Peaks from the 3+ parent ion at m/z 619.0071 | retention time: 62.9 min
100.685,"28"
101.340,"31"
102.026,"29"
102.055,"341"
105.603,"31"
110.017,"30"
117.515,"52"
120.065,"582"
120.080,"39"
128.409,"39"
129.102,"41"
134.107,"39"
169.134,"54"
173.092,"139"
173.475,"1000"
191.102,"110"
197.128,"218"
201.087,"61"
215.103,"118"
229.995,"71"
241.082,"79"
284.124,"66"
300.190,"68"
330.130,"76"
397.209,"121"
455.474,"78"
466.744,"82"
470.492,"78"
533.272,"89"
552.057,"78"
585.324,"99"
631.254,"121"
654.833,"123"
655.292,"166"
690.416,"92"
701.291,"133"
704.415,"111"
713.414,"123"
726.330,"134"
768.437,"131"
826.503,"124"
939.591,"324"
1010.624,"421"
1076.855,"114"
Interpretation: [Acetyl]-ATLKEKLIAPVAEEEAT
Probability correct: 99%
Not ruled out: -
Mods: acetylation on the N-terminus | Elemental formula: C82H139N19O29 | Calculated mass: 1853.9986 Da | Mass error: +0.5 ppm | Cleavages seen: 9 of 16 | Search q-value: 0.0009 | Source protein: L-lactate dehydrogenase B chain (LDHB, P07195) | Organism: Homo sapiens | Precursor neutral mass: 1853.999 Da | Order not shown by the fragments: A1-T2, L3-E5, P10-E14
Matched peaks:
- y1-H2O+, 102.055
- y1+, 120.065
- internal-PV-CO, 169.134
- y2-H2O+, 173.092
- y2+, 191.102
- internal-PV, 197.128
- internal-AE, 201.087
- b2+, 215.103
- a3+, 300.190
- internal-AEE, 330.130
- internal-PVAE, 397.209
- b5+, 585.324
- y6-H2O+, 631.254
- internal-PVAEEE, 655.292
- b6+, 713.414
- b14++, 768.437
- b7+, 826.503
- b8+, 939.591
- b9+, 1010.624

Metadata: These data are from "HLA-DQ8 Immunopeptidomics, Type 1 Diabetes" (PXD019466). This sample is of Homo sapiens origin. Recorded for this sample: material: B lymphoblastoid cells (EBV-transformed), HLA-DQ8 immunopurified peptides; extract: anti-HLA-DQ immunoaffinity, acid elution. The peptides went into the measurement without being digested by a protease. Acquired on Orbitrap Fusion.